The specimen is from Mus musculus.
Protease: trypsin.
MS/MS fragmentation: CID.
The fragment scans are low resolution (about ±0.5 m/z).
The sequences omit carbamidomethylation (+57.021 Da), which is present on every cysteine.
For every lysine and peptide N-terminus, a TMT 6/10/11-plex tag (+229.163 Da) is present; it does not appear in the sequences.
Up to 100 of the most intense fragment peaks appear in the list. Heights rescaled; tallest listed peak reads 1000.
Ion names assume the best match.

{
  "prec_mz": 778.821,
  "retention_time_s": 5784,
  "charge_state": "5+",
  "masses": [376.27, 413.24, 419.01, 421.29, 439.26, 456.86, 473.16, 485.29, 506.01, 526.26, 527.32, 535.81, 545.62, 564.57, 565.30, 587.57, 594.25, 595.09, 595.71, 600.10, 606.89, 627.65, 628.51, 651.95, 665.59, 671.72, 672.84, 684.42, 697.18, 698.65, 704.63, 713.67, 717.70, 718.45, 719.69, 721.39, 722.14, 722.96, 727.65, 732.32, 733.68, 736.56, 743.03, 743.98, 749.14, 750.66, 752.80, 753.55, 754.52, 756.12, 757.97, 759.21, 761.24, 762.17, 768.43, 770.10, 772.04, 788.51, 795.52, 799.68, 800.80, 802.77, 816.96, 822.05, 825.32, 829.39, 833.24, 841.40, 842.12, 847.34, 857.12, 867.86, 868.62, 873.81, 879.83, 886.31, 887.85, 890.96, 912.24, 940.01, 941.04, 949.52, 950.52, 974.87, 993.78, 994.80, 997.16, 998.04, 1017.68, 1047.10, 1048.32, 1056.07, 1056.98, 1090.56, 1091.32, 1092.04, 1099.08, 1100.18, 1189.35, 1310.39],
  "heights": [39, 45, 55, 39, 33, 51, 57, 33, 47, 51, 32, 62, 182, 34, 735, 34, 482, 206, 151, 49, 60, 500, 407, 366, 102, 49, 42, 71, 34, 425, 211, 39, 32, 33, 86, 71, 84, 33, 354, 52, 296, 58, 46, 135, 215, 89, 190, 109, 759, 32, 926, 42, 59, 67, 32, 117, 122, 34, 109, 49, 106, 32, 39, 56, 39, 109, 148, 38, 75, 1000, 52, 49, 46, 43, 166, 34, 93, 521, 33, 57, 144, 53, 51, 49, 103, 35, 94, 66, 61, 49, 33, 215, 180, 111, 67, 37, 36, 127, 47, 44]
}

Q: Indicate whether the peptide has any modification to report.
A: None.

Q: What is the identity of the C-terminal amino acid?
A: K = lysine.

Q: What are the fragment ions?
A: y1 376.27, y2 733.68, y9++ 749.14, y11++ 847.34, y12++ 890.96, y14++ 997.16, y15+++ 719.69, y17+++ 795.52, y18+++ 833.24, y19+++ 887.85, b6 841.40, b17++ 1056.07, b18-H2O++ 1090.56, y22+++ or y5-NH3 993.78

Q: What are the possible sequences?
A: {"VAAELQAGTCYINNYNVSPVELPFGGYKK": "99%"}

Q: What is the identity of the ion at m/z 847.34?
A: At m/z 847.34 the ion is y11++, which denotes the last 11 residues (PVELPFGGYKK), charge 2+.

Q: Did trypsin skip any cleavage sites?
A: 1 missed: after K28.

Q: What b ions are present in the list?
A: b6 and b17.

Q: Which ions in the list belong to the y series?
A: y1, y2, y9, y11, y12, y14, y15, y17, y18 and y19.